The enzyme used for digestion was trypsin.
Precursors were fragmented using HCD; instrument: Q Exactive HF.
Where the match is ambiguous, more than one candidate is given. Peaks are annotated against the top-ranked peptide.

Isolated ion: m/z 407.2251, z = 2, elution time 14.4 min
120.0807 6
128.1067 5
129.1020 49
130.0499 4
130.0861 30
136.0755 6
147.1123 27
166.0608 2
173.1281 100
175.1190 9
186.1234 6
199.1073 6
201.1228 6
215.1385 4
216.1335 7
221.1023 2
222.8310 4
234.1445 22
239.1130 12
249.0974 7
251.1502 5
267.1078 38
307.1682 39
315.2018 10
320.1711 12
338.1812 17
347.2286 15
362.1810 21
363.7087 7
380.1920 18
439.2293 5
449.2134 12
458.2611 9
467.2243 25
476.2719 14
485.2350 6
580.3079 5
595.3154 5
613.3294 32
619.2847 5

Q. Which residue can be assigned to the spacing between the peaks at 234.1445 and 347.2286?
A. A residue mass of 113.0841, that of leucine or isoleucine (L/I), matches the observed gap of 113.0841.

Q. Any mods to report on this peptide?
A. Nope.

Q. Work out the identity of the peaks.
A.
147.1123	y1
234.1445	y2
347.2286	y3
476.2719	y4
613.3294	y5
307.1682	y5²⁺
363.7087	y6²⁺
201.1228	b2
338.1812	b3
467.2243	b4
580.3079	b5
129.1020	y1-H2O
130.0861	y1-NH3
216.1335	y2-H2O
458.2611	y4-H2O
595.3154	y5-H2O
320.1711	b3-H2O
449.2134	b4-H2O
173.1281	a2
439.2293	a4
239.1130	internal-HE-CO
249.0974	internal-HE-H2O
251.1502	internal-LH
267.1078	internal-HE
362.1810	internal-LHE-H2O
380.1920	internal-LHE

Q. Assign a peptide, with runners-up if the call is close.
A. SLHELSK (secure, 99%)

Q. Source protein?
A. Golgin subfamily A member 4 (Golga4, Q91VW5), residues 1205 to 1211.